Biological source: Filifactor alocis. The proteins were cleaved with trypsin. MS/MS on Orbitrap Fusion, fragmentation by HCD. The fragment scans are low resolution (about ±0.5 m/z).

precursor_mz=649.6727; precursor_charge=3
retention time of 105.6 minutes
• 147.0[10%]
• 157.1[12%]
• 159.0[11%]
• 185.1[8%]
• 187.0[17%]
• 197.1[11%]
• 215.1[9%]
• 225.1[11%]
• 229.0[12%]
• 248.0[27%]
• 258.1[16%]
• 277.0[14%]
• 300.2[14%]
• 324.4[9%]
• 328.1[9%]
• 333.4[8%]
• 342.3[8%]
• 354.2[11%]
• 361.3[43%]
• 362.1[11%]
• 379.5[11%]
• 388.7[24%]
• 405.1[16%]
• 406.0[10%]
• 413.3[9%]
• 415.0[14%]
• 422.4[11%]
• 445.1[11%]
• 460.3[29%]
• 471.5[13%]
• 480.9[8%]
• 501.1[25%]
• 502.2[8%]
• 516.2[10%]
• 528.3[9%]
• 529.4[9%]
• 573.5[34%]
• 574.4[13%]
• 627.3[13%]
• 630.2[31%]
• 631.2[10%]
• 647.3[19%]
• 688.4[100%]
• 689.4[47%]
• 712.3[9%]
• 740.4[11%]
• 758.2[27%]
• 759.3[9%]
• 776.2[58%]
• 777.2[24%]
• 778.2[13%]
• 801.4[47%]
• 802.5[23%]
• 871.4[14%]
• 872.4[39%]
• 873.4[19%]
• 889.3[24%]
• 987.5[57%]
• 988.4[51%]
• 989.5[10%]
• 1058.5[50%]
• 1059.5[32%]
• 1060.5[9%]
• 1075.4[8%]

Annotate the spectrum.
147.0 -> y1 +K; 248.0 -> y2 +T; 361.3 -> y3 +L; 460.3 -> y4 +V; 573.5 -> y5 +L; 688.4 -> y6 +D; 801.4 -> y7 +I; 872.4 -> y8 +A; 987.5 -> y9 +D; 1058.5 -> y10 +A; 776.2 -> b6; 889.3 -> b7 +I; 480.9 -> b8^2 +A; 1075.4 -> b9 +D; 630.2 -> b11^2 +AI; 225.1 -> b2-18; 501.1 -> b4-18; 758.2 -> b6-18; 871.4 -> b7-18; 215.1 -> a2; 362.1 -> y3 isotope; 502.2 -> b4-18 isotope; 574.4 -> y5 isotope; 689.4 -> y6 isotope; 759.3 -> b6-18 isotope; 777.2 -> b6 isotope; 802.5 -> y7 isotope; 873.4 -> y8 isotope; 1059.5 -> y10 isotope

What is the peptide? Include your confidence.
- ELEM[+15.9949]EQIADAIDLVLTK: 0.99

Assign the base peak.
The signal at m/z 688.4 corresponds to y6, namely the last 6 residues (DLVLTK), charge 1+.